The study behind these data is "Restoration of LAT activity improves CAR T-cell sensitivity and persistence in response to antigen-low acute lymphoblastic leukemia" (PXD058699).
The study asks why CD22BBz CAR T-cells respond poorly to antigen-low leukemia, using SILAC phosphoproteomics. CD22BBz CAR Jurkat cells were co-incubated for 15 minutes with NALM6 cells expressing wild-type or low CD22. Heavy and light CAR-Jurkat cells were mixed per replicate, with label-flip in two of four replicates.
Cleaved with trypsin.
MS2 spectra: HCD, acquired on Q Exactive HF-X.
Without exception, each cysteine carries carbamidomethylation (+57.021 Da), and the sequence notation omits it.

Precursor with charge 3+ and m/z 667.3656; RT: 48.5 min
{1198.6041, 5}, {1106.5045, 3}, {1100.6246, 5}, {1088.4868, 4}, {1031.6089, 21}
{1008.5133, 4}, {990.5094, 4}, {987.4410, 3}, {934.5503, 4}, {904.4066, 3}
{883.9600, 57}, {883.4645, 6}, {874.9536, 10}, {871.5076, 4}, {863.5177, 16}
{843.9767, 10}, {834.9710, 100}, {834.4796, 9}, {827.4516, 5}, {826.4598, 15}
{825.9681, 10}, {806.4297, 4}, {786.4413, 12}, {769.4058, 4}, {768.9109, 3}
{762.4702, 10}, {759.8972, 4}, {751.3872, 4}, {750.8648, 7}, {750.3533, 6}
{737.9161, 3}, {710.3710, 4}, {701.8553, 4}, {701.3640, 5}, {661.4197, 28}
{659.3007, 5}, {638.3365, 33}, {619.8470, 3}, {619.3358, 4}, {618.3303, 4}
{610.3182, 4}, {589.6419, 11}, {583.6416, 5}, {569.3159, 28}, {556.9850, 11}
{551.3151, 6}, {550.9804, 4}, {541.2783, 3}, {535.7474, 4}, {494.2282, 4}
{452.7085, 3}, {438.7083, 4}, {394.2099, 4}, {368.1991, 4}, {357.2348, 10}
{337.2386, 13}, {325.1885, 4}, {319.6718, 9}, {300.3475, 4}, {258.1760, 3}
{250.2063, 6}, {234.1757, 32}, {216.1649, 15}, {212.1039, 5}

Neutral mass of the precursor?
Applying (m/z − 1.00728) × 3 yields 1999.075 Da.

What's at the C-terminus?
Residue: lysine (K).

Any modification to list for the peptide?
Yes. Reportable: a SILAC label on K2, a heavy SILAC label on R5, phosphorylation on S8 and a SILAC label on K18.

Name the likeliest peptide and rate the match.
TK(+4)PPR(+6)PDS(ph)PATTPNISVK(+4)
Probability correct: 99%

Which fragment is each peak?
212.1039 [int PN]; 216.1649 [b2-H2O]; 234.1757 [b2]; 250.2063 [y2]; 325.1885 [int PNI]; 337.2386 [y3]; 357.2348 [int PPR(+6)]; 569.3159 [int PPR(+6)PD]; 589.6419 [y16+++]; 661.4197 [y6]; 737.9161 [y14-H3PO4++]; 762.4702 [y7]; 786.4413 [y15-H3PO4++]; 834.9710 [y16-H3PO4++]; 863.5177 [y8]; 871.5076 [b8-H3PO4]; 874.9536 [y16-H2O++]; 883.9600 [y16++]; 934.5503 [y9]; 1031.6089 [y10]; 1100.6246 [y11-H3PO4]; 1198.6041 [y11]